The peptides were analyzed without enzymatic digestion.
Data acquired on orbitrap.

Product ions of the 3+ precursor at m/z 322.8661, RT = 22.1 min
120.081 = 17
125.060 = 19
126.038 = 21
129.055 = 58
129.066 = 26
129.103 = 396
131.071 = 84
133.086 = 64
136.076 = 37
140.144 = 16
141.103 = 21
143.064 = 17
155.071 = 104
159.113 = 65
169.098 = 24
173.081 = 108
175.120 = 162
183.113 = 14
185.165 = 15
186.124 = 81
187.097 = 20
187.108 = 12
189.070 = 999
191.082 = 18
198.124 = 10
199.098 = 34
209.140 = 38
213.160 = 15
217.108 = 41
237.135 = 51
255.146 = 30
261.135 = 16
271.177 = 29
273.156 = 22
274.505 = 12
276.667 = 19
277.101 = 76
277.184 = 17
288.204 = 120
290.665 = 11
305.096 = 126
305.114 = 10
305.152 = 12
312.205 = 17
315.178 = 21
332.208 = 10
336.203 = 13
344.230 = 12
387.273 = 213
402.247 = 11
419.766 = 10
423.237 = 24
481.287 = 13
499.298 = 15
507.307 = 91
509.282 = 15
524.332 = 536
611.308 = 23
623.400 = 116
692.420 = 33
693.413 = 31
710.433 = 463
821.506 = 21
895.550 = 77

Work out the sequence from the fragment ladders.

The precursor is at m/z 322.8661, its charge is 3+, and its neutral mass is 965.576 Da.

The y series goes from the C-terminus, and its starting value is water plus a proton (19.018):
y1 175.120: +156.102 = R
y2 288.204: +113.084 = L/I
y3 387.273: +99.069 = V
y4 524.332: +137.059 = H
y5 623.400: +99.068 = V
y6 710.433: +87.033 = S
y8 895.550: +185.117 = a mass that would fit G + K
Final y -> MH+: 71.03 = A

From these steps alone: A{185.117}SVHVLR. L is written for L/I.

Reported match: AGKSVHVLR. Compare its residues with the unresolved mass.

Gap 185.117 -> GK (185.116)
The whole peptide comes to 965.577 Da, against 965.576 measured.

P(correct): 99%
Fragment assignments: 175.120 [y1+]; 288.204 [y2+]; 387.273 [y3+]; 524.332 [y4+]; 623.400 [y5+]; 312.205 [y5++]; 710.433 [y6+]; 419.766 [y7++]; 895.550 [y8+]; 129.066 [b2+]; 290.665 [b6++]; 271.177 [y2-NH3+]; 507.307 [y4-NH3+]; 692.420 [y6-H2O+]; 693.413 [y6-NH3+]; 821.506 [y7-NH3+]; 120.081 [b3-H2O++]; 159.113 [int. SV-CO]; 169.098 [int. SV-H2O]; 185.165 [int. VL-CO]; 186.124 [int. GK]; 187.108 [int. SV]; 209.140 [int. VH-CO]; 213.160 [int. VL]; 237.135 [int. VH]; 255.146 [int. GKS-H2O]; 273.156 [int. GKS]; 336.203 [int. VHV]; 423.237 [int. SVHV]